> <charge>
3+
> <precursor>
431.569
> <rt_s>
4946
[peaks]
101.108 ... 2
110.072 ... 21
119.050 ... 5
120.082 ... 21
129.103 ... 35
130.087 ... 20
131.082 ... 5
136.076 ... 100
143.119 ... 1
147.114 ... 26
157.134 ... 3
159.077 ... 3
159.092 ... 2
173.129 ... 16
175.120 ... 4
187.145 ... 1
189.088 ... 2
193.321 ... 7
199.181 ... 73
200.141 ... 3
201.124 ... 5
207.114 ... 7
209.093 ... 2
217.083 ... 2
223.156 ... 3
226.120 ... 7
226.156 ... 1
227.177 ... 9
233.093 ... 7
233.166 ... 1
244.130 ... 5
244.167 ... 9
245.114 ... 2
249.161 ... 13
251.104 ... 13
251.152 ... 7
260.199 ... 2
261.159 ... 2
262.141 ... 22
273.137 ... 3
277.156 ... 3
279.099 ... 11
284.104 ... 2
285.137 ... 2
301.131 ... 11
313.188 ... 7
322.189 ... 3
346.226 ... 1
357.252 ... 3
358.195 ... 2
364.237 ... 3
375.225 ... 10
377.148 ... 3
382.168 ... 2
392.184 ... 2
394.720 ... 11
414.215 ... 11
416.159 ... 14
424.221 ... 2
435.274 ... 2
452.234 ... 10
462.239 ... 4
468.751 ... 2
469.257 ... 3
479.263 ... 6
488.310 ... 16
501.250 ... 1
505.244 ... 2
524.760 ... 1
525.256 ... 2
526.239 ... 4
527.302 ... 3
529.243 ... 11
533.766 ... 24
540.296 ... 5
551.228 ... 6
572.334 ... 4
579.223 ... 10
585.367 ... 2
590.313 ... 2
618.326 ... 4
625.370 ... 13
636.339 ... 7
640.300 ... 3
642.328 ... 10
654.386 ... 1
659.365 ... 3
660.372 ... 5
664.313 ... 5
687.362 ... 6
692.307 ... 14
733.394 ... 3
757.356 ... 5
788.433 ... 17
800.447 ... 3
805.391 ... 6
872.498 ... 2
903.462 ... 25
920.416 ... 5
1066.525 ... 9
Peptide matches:
#1 LIYDYHLIDK (very strong, 99%)
PTMs: none | Formula: C62H93N13O17 | Calculated mass: 1291.6812 Da | Bonds covered: 9 of 9 | Protein match: Transcobalamin-1 (TCN1, P20061) | Location: 112-121 | Order taken from the database: none
Fragment matches: 147.114 y1; 262.141 y2; 375.225 y3; 488.310 y4; 625.370 y5; 313.188 y5++; 788.433 y6; 394.720 y6++; 903.462 y7; 452.234 y7++; 1066.525 y8; 533.766 y8++; 590.313 y9++; 227.177 b2; 805.391 b6; 129.103 y1-H2O; 130.087 y1-NH3; 244.130 y2-H2O; 245.114 y2-NH3; 358.195 y3-NH3; 524.760 y8-H2O++; 525.256 y8-NH3++; 199.181 a2; 223.156 internal HL-CO; 249.161 internal IY-CO; 251.104 internal YD-CO; 251.152 internal HL; 273.137 internal YH-CO; 277.156 internal IY; 279.099 internal YD; 301.131 internal YH; 364.237 internal HLI; 392.184 internal IYD; 414.215 internal YHL; 416.159 internal DYH; 479.263 internal HLID; 527.302 internal YHLI; 529.243 internal DYHL; 579.223 internal YDYH; 101.108 Imm-K; 110.072 Imm-H; 136.076 Imm-Y

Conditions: Sample species: Homo sapiens. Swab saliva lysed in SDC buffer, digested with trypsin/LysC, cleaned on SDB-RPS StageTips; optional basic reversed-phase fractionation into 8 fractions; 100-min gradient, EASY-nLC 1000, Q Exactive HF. Sample details: material: saliva; clinical group: healthy; fraction: 5. Spectra were acquired by HCD fragmentation.